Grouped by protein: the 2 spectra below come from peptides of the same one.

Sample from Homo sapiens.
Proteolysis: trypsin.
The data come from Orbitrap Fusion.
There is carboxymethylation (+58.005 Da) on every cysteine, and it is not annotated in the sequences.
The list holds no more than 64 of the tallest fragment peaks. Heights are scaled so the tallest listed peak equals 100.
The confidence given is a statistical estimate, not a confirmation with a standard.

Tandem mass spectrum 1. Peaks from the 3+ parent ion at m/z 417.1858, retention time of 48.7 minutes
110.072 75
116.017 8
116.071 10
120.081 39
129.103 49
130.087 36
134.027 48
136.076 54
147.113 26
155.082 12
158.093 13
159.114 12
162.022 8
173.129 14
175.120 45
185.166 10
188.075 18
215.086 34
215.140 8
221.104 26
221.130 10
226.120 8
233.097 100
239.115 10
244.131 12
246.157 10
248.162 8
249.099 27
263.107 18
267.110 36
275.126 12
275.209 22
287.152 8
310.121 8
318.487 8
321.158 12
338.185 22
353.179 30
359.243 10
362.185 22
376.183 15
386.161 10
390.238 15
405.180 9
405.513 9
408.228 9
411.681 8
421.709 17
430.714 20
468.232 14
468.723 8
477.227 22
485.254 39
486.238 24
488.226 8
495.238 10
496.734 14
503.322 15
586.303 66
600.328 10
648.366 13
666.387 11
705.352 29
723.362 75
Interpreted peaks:
mz,ion
175.120,y1
338.185,y2
485.254,y3
586.303,y4
723.362,y5
362.185,y5^2
430.714,y6^2
495.238,y7^2
158.093,y1-NH3
321.158,y2-NH3
468.232,y3-NH3
705.352,y5-H2O
353.179,y5-H2O^2
421.709,y6-H2O^2
134.027,a1
233.097,a2
221.104,internal HT-H2O
239.115,internal HT
249.099,internal EH-H2O
267.110,internal EH
275.126,internal HH
110.072,H immonium
120.081,F immonium
136.076,Y immonium
Putative peptide: CVEHHTFYR, near certain, 99%

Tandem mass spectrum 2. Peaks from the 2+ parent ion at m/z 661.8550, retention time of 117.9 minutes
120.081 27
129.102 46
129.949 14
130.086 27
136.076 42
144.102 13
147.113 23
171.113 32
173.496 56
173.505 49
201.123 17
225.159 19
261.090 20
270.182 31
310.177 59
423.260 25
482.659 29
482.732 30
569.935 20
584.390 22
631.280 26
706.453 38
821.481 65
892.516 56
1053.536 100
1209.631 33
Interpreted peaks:
mz,ion
147.113,y1
310.177,y2
423.260,y3
706.453,y6
821.481,y7
892.516,y8
1053.536,y9
1209.631,y11
171.113,b2
270.182,b3
129.102,y1-H2O
130.086,y1-NH3
261.090,internal VC
136.076,Y immonium
Putative peptide: LGVCAN[Deamidated]GLLIYK, near certain, 99%

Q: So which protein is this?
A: Band 4.1-like protein 2 (EPB41L2, O43491).

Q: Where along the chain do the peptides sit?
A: LGVCANGLLIYK (421-432), CVEHHTFYR (488-496).

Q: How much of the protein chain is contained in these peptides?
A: 21 of 1005 residues covered (2%).